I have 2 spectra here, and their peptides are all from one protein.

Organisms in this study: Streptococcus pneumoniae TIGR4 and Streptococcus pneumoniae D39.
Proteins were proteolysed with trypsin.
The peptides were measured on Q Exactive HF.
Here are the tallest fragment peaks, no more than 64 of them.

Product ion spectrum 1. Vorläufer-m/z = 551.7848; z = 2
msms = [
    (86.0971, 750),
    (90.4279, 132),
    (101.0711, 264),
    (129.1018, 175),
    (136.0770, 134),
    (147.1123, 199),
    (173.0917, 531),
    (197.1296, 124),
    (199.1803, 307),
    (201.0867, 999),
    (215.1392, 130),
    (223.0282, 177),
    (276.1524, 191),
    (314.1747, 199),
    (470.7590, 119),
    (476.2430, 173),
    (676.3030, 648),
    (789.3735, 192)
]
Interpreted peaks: 147.11 = y1, 276.15 = y2, 476.24 = y4, 676.30 = y6, 201.09 = b2, 314.17 = b3, 129.10 = y1-18, 173.09 = a2, 86.10 = imm. L/I
Peptide call: AELIAEAEEK
Estimated confidence: 99%

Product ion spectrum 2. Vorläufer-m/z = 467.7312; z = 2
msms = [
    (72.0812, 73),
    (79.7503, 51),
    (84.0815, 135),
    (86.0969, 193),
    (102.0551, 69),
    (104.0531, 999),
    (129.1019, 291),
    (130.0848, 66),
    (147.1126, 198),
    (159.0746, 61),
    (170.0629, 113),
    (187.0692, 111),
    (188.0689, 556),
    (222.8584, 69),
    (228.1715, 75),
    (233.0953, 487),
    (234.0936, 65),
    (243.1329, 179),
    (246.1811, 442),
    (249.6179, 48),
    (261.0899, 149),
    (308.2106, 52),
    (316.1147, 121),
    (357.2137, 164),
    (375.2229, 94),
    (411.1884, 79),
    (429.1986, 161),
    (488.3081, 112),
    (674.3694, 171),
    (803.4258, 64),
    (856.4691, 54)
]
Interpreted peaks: 147.11 = y1, 246.18 = y2, 375.22 = y3, 488.31 = y4, 674.37 = y6, 261.09 = b2, 129.10 = y1-18, 130.08 = y1-17, 228.17 = y2-18, 357.21 = y3-18, 233.10 = a2, 159.07 = EG-28 internal, 187.07 = EG internal, 243.13 = EL internal, 316.11 = EGE internal, 429.20 = EGEL internal, 72.08 = imm. V, 84.08 = imm. K-17, 86.10 = imm. L/I, 102.06 = imm. E, 104.05 = imm. M
Peptide call: MEGELEVK
Estimated confidence: 99%

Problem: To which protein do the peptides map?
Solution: Xaa-Pro dipeptidyl-peptidase (pepX, Q04L26, Streptococcus pneumoniae).

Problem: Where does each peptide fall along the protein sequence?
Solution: MEGELEVK (226-233), AELIAEAEEK (254-263).

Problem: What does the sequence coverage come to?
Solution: They account for 18 of the protein's 757 residues (2%).